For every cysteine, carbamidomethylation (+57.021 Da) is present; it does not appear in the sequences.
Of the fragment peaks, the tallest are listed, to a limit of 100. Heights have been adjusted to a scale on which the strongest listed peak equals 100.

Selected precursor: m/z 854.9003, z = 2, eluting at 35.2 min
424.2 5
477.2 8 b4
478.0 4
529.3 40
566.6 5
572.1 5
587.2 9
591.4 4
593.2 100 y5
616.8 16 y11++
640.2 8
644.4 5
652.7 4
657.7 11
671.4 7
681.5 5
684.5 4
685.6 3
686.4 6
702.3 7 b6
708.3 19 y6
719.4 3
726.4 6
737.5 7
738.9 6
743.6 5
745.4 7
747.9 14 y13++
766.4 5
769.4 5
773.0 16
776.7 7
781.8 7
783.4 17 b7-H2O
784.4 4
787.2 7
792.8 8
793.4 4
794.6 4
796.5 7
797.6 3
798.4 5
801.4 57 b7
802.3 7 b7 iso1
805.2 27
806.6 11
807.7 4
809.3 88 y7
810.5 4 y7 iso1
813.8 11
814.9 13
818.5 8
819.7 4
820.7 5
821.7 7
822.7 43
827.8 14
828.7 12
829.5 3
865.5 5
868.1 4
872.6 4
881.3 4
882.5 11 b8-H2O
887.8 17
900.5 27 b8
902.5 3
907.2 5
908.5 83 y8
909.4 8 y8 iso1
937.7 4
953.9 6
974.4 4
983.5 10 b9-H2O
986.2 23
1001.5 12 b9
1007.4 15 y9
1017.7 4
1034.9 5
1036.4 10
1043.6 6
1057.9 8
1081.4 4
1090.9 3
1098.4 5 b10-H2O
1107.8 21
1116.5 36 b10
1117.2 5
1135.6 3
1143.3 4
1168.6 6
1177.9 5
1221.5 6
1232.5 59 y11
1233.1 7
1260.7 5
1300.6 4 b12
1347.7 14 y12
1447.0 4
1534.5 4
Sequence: LTM(ox)DPQVVTDPSSM(ox)R, confident, 99%
Modified residues: oxidation on M3 and oxidation on M14
Chemical formula: C69H117N19O27S2
Precursor mass error: +3.1 ppm
Intensity explained: 51%
Observed mass: 1707.786 Da
Order not fixed by the main ion series: L1-T2, P5-Q6, P11-S12, S13-R15

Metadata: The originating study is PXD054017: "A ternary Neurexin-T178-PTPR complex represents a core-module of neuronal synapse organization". Species listed for the study: Mus musculus and Rattus norvegicus. Experimental condition: material: brain membrane fraction; treatment: affinity purification with anti-CAC1E; method: Orbitrap Elite, CID top10. Digest: trypsin. Dissociation method: CID. The fragment scans are low resolution (about ±0.5 m/z).